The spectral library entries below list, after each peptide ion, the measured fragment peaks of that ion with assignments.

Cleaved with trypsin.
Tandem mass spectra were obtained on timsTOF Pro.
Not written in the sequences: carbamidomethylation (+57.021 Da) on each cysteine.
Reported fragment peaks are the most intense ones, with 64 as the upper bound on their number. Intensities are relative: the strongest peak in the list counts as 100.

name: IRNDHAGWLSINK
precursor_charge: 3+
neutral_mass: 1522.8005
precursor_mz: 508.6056
m_z: [243.851, 253.164, 270.189, 288.115, 318.661, 345.177, 352.132, 354.686, 368.153, 374.237, 379.704, 382.692, 384.197, 395.083, 397.215, 408.226, 412.160, 435.916, 453.236, 455.197, 455.271, 457.240, 461.245, 461.272, 462.284, 499.262, 511.271, 532.280, 539.320, 548.278, 550.184, 557.242, 564.229, 565.282, 569.269, 575.792, 576.169, 626.324, 632.119, 643.278, 654.338, 657.330, 676.271, 679.360, 696.306, 697.852, 741.411, 748.354, 764.377, 765.383, 766.358, 770.394, 787.416, 788.420, 817.455, 877.299, 890.497, 922.444, 944.519, 957.439, 959.053, 980.453, 1029.466, 1133.730]
intensity: [6, 27, 19, 25, 39, 28, 20, 35, 24, 25, 12, 100, 17, 31, 40, 9, 18, 29, 31, 21, 23, 12, 6, 21, 9, 27, 32, 61, 24, 13, 21, 14, 16, 15, 18, 22, 19, 21, 18, 18, 17, 23, 20, 17, 12, 20, 11, 25, 10, 30, 19, 20, 12, 26, 19, 14, 12, 16, 9, 24, 8, 13, 12, 6]
ann: [null, "b2-NH3+", "b2+", null, "b5++", "b6-H2O++", null, null, null, "y3+", null, "b7++", null, null, null, null, null, null, null, null, null, null, null, "y4+", null, "b4+", null, "b9++", null, null, null, null, null, null, null, "b10++", null, null, null, null, null, null, null, null, null, null, null, null, "b7+", null, null, null, null, null, "y7+", null, null, null, null, null, null, null, null, null]
Posterior probability: 0.99

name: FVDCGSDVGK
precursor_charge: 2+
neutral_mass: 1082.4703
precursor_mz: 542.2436
m_z: [204.138, 232.110, 276.071, 286.550, 292.095, 302.120, 303.203, 312.157, 312.165, 321.088, 321.145, 349.156, 364.033, 367.072, 376.184, 379.114, 393.777, 397.211, 402.109, 420.116, 420.208, 423.202, 427.157, 433.229, 439.214, 440.245, 462.250, 478.743, 482.706, 486.135, 487.250, 487.264, 488.169, 505.266, 508.250, 509.029, 514.247, 517.134, 528.117, 535.142, 553.153, 553.275, 555.375, 562.281, 575.317, 589.288, 589.720, 595.266, 600.181, 652.291, 657.350, 660.352, 670.294, 673.351, 686.351, 702.362, 722.324, 724.321, 767.370, 770.414, 791.277, 837.343, 839.431, 966.440]
intensity: [12, 17, 17, 14, 10, 10, 20, 28, 11, 11, 29, 15, 12, 13, 10, 12, 11, 18, 11, 33, 12, 22, 13, 11, 12, 12, 11, 16, 16, 11, 11, 10, 10, 12, 10, 14, 14, 22, 11, 35, 11, 11, 11, 84, 15, 15, 14, 12, 11, 21, 10, 16, 10, 13, 12, 12, 34, 10, 13, 17, 19, 100, 11, 12]
ann: ["y2+", null, null, null, null, null, "y3+", null, null, null, null, null, null, null, null, null, null, null, null, null, null, null, null, null, null, null, null, null, null, null, "y5-H2O+", null, null, "y5+", null, null, null, null, null, null, null, null, null, "y6+", null, null, null, null, null, null, null, null, null, null, null, null, "y7+", null, null, null, null, "y8+", null, null]
Posterior probability: 0.99

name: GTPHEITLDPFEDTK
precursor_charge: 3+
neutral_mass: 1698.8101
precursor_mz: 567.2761
m_z: [229.117, 248.169, 256.111, 300.153, 309.165, 338.421, 361.210, 363.185, 364.165, 366.915, 369.184, 374.143, 380.981, 382.918, 408.204, 411.182, 414.475, 418.205, 434.573, 437.850, 443.877, 456.210, 463.229, 465.538, 467.563, 478.204, 484.225, 489.193, 489.207, 489.339, 492.234, 493.198, 493.227, 504.215, 522.007, 522.231, 544.314, 560.279, 563.290, 572.237, 574.256, 574.937, 578.282, 578.304, 579.294, 584.811, 590.246, 635.313, 639.299, 660.341, 667.864, 688.413, 703.348, 718.353, 736.355, 736.417, 791.343, 807.603, 808.388, 851.385, 898.929, 946.460, 964.461, 965.279]
intensity: [3, 5, 4, 5, 4, 4, 3, 9, 14, 4, 8, 4, 4, 3, 5, 3, 3, 3, 4, 4, 3, 4, 6, 5, 5, 3, 3, 14, 7, 4, 3, 6, 4, 8, 6, 13, 4, 8, 4, 3, 3, 3, 4, 3, 4, 3, 4, 21, 25, 3, 4, 3, 6, 22, 100, 4, 6, 3, 3, 5, 3, 3, 8, 3]
ann: ["internal LD", null, null, null, null, null, null, "y3+", null, null, null, null, null, null, null, null, null, null, null, null, null, null, null, null, null, null, null, null, null, null, "y4+", null, null, "b5-H2O+", null, "b5+", null, null, null, null, null, null, null, null, null, null, "internal PFEDT", "b6+", "y5+", null, null, null, null, "b7-H2O+", "b7+", null, null, null, null, "y7+", null, "b9-H2O+", "b9+", null]
Posterior probability: 0.99

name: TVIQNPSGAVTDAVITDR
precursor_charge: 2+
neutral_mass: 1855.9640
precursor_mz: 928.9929
m_z: [314.206, 356.189, 356.198, 366.200, 391.195, 414.268, 426.195, 442.265, 442.279, 443.220, 504.276, 511.296, 523.273, 528.313, 538.225, 538.296, 539.282, 556.308, 557.353, 603.344, 637.294, 651.342, 651.373, 668.337, 674.383, 706.354, 709.861, 740.394, 746.362, 756.373, 762.377, 766.395, 778.378, 779.406, 782.398, 789.405, 797.416, 813.375, 850.429, 868.466, 871.461, 890.455, 916.492, 919.982, 920.961, 950.501, 967.517, 989.527, 1060.558, 1117.581, 1184.600, 1204.615, 1254.626, 1301.669, 1301.720, 1415.711, 1525.760, 1543.772, 1543.779, 1640.841, 1656.858, 1821.923, 1839.959, 1856.969]
intensity: [6, 12, 6, 2, 12, 2, 3, 14, 3, 6, 28, 3, 2, 3, 2, 10, 17, 50, 2, 10, 3, 24, 2, 2, 12, 4, 2, 4, 2, 2, 2, 5, 4, 2, 2, 10, 4, 2, 9, 7, 2, 35, 3, 2, 2, 2, 4, 32, 8, 11, 2, 11, 2, 71, 8, 43, 18, 39, 3, 9, 46, 10, 26, 100]
ann: ["b3+", null, null, null, "y3+", "a4+", null, "b4+", null, null, "y4+", null, null, "a5+", null, "b5-H2O+", "b5-NH3+", "b5+", null, "y5+", null, "y13++", null, null, "y6+", null, null, "b7+", null, null, null, null, null, "b8-H2O+", null, "y7+", "b8+", null, "b9-H2O+", null, null, "y8+", null, "precursor-H2O++", null, "b10-NH3+", "b10+", "y9+", "y10+", "y11+", null, "y12+", "b13+", "y13+", null, "y14+", "y15-H2O+", "y15+", null, null, "y16+", null, null, "precursor+"]
Posterior probability: 0.99